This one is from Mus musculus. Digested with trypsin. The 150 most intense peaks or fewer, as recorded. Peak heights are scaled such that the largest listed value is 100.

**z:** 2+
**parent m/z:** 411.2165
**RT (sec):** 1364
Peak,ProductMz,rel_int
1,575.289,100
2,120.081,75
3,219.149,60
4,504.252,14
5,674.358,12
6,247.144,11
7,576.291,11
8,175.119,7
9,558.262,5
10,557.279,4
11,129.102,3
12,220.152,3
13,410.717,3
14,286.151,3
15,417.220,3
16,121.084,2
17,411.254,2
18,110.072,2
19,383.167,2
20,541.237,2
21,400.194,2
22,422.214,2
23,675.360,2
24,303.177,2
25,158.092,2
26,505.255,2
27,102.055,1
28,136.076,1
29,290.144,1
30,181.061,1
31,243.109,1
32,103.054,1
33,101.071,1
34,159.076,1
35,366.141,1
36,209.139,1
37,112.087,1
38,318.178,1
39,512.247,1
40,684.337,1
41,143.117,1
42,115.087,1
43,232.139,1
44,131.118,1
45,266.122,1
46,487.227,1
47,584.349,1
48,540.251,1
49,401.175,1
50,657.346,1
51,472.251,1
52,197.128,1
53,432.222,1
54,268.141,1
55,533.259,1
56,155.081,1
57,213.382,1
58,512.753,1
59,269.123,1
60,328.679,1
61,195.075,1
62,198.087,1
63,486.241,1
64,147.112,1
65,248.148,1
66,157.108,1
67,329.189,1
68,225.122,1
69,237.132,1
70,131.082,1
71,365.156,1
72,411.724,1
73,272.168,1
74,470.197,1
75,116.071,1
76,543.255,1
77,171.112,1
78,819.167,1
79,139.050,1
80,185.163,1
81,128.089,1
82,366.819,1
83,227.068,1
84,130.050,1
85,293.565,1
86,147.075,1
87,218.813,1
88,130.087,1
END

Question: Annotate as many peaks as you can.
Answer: 175.12 y1 +R, 303.18 y2 +Q, 417.22 y3 +N, 504.25 y4 +S, 575.29 y5 +A, 674.36 y6 +V, 247.14 b2 +FV, 318.18 b3 +A, 157.11 y1-H2O, 158.09 y1-NH3, 286.15 y2-NH3, 400.19 y3-NH3, 486.24 y4-H2O, 487.23 y4-NH3, 557.28 y5-H2O, 558.26 y5-NH3, 328.68 y6-H2O++, 219.15 a2, 131.08 internal AS-CO, 143.12 internal VA-CO, 159.08 internal AS, 171.11 internal VA, 243.11 internal NQ, 401.18 internal ASNQ, 101.07 immonium Q, 112.09 immonium R-NH3, 120.08 immonium F, 121.08 immonium F iso1, 220.15 a2 iso1, 248.15 b2 iso1, 505.26 y4 iso1, 576.29 y5 iso1, 675.36 y6 iso1

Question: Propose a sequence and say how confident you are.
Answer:
#1 FVASNQR, probability 0.99